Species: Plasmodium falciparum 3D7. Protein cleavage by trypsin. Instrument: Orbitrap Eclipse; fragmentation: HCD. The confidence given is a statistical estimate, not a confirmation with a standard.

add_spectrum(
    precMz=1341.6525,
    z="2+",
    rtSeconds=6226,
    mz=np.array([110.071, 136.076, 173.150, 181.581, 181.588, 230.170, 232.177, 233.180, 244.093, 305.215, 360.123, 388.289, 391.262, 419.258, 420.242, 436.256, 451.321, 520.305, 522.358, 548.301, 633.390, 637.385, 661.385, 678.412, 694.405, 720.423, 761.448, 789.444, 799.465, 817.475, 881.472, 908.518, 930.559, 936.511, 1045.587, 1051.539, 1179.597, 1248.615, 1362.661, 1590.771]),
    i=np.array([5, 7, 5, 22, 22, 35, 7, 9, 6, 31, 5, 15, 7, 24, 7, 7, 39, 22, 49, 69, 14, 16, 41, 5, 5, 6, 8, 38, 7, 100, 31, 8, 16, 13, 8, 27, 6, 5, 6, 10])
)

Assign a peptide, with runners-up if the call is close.
#1 [TMTpro]-NEIQFDQS[Phospho]NIDIPM[Oxidation]DAK[TMTpro]	high, 99%

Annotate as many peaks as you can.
{"244.093": "int. DQ", "305.215": "intact tag", "360.123": "int. PM[Oxidation]D", "391.262": "a1+", "419.258": "b1+", "451.321": "y1+", "520.305": "a2+", "522.358": "y2+", "548.301": "b2+", "633.390": "a3+", "637.385": "y3+", "661.385": "b3+", "720.423": "y4-CH4SO+", "761.448": "a4+", "789.444": "b4+", "817.475": "y5-CH4SO+", "881.472": "y5+", "908.518": "a5+", "930.559": "y6-CH4SO+", "936.511": "b5+", "1045.587": "y7-CH4SO+", "1051.539": "b6+", "1179.597": "b7+", "1248.615": "b8-H3PO4+", "1362.661": "b9-H3PO4+", "1590.771": "b11-H3PO4+"}